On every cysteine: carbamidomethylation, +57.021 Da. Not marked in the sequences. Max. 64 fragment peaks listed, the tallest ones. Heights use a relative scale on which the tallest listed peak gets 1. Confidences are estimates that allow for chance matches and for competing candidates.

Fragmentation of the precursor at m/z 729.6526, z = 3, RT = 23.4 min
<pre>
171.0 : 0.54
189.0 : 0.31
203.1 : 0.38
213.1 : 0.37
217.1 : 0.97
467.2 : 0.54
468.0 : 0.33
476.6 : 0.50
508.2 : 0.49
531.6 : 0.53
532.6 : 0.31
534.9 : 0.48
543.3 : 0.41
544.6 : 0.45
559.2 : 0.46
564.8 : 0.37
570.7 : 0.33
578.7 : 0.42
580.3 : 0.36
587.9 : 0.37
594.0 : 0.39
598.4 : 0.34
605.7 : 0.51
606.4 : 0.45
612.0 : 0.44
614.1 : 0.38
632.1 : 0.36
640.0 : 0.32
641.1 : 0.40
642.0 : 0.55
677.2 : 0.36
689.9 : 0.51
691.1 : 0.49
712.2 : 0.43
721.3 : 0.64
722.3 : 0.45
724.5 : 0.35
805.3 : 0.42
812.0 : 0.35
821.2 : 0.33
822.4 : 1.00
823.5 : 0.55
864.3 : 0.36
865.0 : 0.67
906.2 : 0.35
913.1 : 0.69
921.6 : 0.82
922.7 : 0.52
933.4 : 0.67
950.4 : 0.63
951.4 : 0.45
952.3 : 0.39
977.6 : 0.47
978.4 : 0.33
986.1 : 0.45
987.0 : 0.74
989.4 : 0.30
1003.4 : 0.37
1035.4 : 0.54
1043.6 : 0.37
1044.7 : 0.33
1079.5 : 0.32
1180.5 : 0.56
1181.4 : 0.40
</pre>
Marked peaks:
mz,ion
606.4,y5
721.3,y6 +D
822.4,y7 +T
950.4,y8 +Q
1079.5,y9 +E
1180.5,y10 +T
641.1,y11++ +T
864.3,y15++
921.6,y16++ +N
986.1,y17++ +E
1043.6,y18++ +D
217.1,b2 +TD
989.4,b9-H2O
189.0,a2
906.2,b8 or b16++
823.5,y7 isotope
951.4,y8 isotope
1181.4,y10 isotope
ID: TDENSETETTEQTDTETKK
Certainty: confident
Molecular formula: C85H139N23O44 | Error: +0.6 ppm | Explained intensity: 31% | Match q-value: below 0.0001 | Source protein: PPIC-type PPIASE domain protein (HMPREF0389_00275, D6GRR9) | Protein positions: 347-365

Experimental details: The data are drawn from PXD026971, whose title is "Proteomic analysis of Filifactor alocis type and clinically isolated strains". Sample organism: Filifactor alocis. Recorded for this sample: material: cells; medium: fastidious anaerobe agar; time: 3 days; extract: tryptic digest (PreOmics iST). Enzyme: trypsin. How were the spectra acquired? On Orbitrap Fusion, using HCD. MS2 resolution: low (0.5 m/z tolerance).